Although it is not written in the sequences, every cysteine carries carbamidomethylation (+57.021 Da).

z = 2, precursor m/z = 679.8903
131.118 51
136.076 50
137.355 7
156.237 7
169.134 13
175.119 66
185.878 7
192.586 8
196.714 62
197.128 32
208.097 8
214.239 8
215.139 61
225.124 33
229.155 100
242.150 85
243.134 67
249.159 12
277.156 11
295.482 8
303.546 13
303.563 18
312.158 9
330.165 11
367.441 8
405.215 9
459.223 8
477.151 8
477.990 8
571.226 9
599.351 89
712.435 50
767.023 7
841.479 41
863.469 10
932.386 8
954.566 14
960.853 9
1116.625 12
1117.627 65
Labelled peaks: 175.119 is y1 +R, 599.351 is y5, 712.435 is y6 +L, 841.479 is y7 +Q[Deamidated], 954.566 is y8 +L, 1117.627 is y9 +Y, 242.150 is b2 +LQ, 405.215 is b3 +Y, 225.124 is b2-NH3, 169.134 is int. PV-CO, 197.128 is int. PV, 215.139 is int. LQ[Deamidated]-CO, 243.134 is int. LQ[Deamidated], 249.159 is int. YL-CO, 277.156 is int. YL, 136.076 is Imm-Y
Best candidate: LQYLQ[Deamidated]LPVLDR (firm, 99%)
Mods: deamidation on Q5
Monoisotopic mass: 1357.7606 Da
Matched intensity: 63%
Cleavages seen: 6 of 10
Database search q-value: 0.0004
Source protein: Complement factor D (A0A3Q2LBP6)
Protein positions: 326-336
Organism: Equus caballus

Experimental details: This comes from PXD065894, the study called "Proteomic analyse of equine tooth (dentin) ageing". The analysed material came from Equus caballus. Conditions of this sample: material: dentin. Proteins were digested with trypsin. What were the spectra measured on? Q Exactive HF.